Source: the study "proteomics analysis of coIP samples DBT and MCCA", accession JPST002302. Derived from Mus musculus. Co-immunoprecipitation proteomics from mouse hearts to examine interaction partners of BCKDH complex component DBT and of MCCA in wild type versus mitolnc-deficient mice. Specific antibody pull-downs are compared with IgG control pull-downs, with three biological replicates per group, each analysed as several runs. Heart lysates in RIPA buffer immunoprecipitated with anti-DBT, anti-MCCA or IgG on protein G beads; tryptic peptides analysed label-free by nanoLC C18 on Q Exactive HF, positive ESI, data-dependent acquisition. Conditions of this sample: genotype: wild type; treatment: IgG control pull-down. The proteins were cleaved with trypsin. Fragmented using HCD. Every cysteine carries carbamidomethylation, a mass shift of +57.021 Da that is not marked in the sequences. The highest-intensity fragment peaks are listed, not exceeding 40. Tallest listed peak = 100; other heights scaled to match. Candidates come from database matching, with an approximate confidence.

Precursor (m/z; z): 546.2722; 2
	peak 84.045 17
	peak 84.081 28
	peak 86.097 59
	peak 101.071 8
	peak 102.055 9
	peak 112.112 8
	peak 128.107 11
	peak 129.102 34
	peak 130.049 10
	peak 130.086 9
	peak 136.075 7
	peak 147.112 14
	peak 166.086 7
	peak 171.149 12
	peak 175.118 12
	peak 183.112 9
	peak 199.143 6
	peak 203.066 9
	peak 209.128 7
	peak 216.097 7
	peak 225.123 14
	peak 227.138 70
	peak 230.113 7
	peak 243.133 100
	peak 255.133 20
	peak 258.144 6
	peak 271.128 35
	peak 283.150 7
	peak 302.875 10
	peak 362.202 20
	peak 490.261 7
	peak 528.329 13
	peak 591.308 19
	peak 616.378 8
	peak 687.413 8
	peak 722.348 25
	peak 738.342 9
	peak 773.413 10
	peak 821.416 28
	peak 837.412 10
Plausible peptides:
1. (+42.01)-DIVMTQSQK - firm, 99%
Cleavages seen: 6 of 8
Residues whose order the peaks leave open: D1-I2, S7-Q8
Ion assignments: immonium Q-17 (84.045); immonium K-17 (84.081); immonium L/I (86.097); immonium Q (101.071); y1-18 (129.102); a1 (130.049); y1-17 (130.086); y1 (147.112); int(QS) (216.097); int(TQ) (230.113); a2 (243.133); y2-17 (258.144); b2 (271.128); y3 (362.202); y4 (490.261); y5 (591.308); y6 (722.348); y7 (821.416)